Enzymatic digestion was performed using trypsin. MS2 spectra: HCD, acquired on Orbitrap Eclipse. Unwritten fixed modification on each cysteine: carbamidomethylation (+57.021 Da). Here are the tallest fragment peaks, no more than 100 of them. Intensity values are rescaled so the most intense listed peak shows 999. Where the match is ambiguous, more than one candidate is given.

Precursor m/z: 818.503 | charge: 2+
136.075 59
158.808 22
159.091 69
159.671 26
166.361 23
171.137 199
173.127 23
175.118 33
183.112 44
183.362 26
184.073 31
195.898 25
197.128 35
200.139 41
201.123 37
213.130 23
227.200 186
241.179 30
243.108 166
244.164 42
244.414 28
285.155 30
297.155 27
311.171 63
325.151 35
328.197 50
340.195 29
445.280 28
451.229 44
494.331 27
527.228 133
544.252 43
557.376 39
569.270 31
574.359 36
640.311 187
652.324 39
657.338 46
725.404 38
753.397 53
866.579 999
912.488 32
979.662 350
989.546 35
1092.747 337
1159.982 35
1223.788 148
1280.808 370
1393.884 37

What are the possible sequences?
- AGNLGMLIPVIAVLVR [0.99]

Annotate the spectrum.
ion	m/z
y1	175.12
PV internal	197.13
b3	243.11
GNL internal	285.16
b6-NH3	527.23
b6	544.25
y5	557.38
b7-NH3	640.31
b7	657.34
b8-NH3	753.40
y8	866.58
y9	979.66
y10	1092.75
y11	1223.79
y12	1280.81
y13	1393.88

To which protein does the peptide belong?
Phosphatidylinositol 4-kinase alpha (Pi4KIIIalpha, Q9U1K8), residues 812 to 827.

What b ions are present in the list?
b3, b6 and b7.

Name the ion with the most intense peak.
m/z 866.579 = y8; the last 8 residues (PVIAVLVR), charge 1+.

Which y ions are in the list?
y1, y5, y8, y9, y10, y11, y12 and y13.